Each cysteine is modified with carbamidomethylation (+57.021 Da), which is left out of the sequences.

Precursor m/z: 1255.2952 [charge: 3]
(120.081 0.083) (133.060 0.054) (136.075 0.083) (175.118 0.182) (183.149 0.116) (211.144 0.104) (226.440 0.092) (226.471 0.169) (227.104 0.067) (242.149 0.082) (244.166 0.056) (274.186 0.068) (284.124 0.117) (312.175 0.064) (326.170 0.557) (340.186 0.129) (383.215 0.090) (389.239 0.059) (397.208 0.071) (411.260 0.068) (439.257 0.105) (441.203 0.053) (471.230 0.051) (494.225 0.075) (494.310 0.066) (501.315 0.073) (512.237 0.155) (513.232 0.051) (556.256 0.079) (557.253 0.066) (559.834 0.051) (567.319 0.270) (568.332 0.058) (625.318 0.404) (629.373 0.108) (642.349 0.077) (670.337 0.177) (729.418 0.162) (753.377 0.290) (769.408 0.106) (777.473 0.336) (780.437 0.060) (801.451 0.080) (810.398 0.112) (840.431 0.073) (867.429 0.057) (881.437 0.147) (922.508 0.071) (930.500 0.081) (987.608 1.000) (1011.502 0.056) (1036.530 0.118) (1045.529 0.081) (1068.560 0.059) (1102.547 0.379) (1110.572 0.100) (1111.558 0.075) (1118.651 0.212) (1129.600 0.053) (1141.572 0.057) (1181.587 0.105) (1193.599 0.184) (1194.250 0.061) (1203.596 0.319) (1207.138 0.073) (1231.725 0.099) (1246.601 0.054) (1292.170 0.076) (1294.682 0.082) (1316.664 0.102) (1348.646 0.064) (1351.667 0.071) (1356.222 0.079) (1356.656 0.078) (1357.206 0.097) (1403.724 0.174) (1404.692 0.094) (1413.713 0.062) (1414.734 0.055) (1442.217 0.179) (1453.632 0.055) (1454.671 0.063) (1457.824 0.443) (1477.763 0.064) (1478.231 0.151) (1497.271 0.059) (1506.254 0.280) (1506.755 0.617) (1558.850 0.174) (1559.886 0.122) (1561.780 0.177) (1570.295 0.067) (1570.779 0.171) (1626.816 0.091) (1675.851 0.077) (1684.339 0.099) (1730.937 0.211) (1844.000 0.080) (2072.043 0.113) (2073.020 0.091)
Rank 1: ADPLDLQGAGDQGLMFGYAIGDTPELMPLPIALAHR
Reliability: 0.99
Modified residues: none; Formula: C168H263N43O51S2; Theoretical neutral mass: 3762.8750 Da; Precursor mass error: -3.0 ppm; Explained intensity: 62%; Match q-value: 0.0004; Precursor neutral mass: 3762.864 Da; Order not shown by the fragments: A1-P3, G13-L14, M15-A19, G21-D22, P24-E25, P28-L29, P30-L33
Matched peaks: 120.081 -> immonium F | 136.075 -> immonium Y | 175.118 -> y_1 | 183.149 -> int(PL-CO) | 211.144 -> int(PL) | 227.104 -> int(PE) | 242.149 -> int(LQ) | 284.124 -> b_3 | 312.175 -> y_2 | 326.170 -> int(DPL) | 340.186 -> int(PEL) | 383.215 -> y_3 | 389.239 -> y_7^2 | 397.208 -> b_4 | 439.257 -> int(PLDL) | 471.230 -> int(PELM) | 494.225 -> b_5-H2O | 494.310 -> y_9^2 | 512.237 -> b_5 | 559.834 -> y_10^2 | 625.318 -> b_6 | 729.418 -> y_13^2 | 753.377 -> b_7 | 777.473 -> y_7 | 810.398 -> b_8 | 881.437 -> b_9 | 922.508 -> y_17^2 | 987.608 -> y_9 | 1118.651 -> y_10 | 1207.138 -> y_22^2 | 1231.725 -> y_11 | 1292.170 -> y_24^2 | 1351.667 -> b_14 | 1356.222 -> y_25^2 | 1404.692 -> y_26-H2O^2 | 1413.713 -> y_26^2 | 1442.217 -> y_27^2 | 1457.824 -> y_13 | 1477.763 -> y_28^2 | 1497.271 -> y_29-H2O^2 | 1506.254 -> y_29^2 | 1506.755 -> y_29^2 isotope | 1558.850 -> y_14 | 1561.780 -> y_30-NH3^2 | 1570.295 -> y_30^2 | 1626.816 -> y_31^2 | 1675.851 -> y_32-NH3^2 | 1684.339 -> y_32^2 | 1730.937 -> y_16 | 1844.000 -> y_17

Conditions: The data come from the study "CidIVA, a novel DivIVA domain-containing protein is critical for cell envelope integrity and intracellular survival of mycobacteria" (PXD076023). The sample: organism: Mycobacterium smegmatis; material: cell lysate immunoprecipitate; treatment: anti-FLAG pull-down; time: 12 h growth. The peptides result from digestion with trypsin. Mass spectrometer orbitrap, fragmentation HCD.